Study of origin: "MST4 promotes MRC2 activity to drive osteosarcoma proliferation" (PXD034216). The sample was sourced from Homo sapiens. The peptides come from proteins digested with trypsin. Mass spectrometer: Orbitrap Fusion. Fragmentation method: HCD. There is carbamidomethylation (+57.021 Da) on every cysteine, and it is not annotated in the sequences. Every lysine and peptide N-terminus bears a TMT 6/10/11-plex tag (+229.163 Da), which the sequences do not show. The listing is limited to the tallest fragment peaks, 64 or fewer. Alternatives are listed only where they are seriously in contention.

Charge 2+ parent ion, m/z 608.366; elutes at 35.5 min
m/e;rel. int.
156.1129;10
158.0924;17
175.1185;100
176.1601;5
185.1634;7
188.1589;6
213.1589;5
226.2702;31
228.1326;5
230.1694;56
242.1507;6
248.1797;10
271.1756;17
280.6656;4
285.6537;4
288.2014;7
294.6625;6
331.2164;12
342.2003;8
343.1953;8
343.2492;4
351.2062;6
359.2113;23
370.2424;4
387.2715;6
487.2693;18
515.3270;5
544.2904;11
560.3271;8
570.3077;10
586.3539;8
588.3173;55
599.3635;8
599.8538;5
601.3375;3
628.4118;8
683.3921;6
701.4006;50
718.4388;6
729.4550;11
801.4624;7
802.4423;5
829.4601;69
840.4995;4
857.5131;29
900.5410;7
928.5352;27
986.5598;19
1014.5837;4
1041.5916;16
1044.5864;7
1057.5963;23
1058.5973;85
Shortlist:
1. EQTLQVLR, firm
Modifications: only the fixed ones
Elemental formula: C50[13C]4H95N14[15N]O16
Bonds covered: 7 of 7
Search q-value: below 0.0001
Protein match: Dolichyl pyrophosphate Man9GlcNAc2 alpha-1,3-glucosyltransferase (ALG6, Q9Y672)
Position in protein: 254-261
Taxon: Homo sapiens
Precursor neutral mass: 1214.717 Da
Fragment assignments: 158.0924 y1-NH3, 175.1185 y1, 185.1634 VL-CO internal, 213.1589 VL internal, 228.1326 QV internal, 230.1694 whole tag, 242.1507 LQ internal, 271.1756 y2-NH3, 288.2014 y2, 331.2164 a1, 343.1953 QTL internal, 359.2113 b1, 370.2424 y3-NH3, 387.2715 y3, 487.2693 b2, 515.3270 y4, 560.3271 a3, 570.3077 b3-H2O, 588.3173 b3, 599.3635 prec-H2O 2+, 599.8538 prec-NH3 2+, 628.4118 y5, 683.3921 b4-H2O, 701.4006 b4, 729.4550 y6, 801.4624 a5, 829.4601 b5, 840.4995 y7-NH3, 857.5131 y7, 928.5352 b6